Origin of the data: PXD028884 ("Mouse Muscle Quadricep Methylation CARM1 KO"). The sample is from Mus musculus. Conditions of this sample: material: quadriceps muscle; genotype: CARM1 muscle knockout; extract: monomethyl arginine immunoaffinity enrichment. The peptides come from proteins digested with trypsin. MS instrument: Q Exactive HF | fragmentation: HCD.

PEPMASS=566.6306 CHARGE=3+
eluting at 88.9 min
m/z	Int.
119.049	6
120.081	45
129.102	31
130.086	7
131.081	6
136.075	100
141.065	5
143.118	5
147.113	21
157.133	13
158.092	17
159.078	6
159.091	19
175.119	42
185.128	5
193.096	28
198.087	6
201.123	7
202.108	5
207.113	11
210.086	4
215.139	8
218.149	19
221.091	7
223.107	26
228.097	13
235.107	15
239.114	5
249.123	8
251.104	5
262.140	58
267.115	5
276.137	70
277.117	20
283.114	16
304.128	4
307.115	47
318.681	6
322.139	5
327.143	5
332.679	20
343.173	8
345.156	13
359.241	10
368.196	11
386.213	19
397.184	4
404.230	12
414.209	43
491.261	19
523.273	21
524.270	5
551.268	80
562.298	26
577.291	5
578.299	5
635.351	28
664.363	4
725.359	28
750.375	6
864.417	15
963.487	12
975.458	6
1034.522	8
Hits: not identified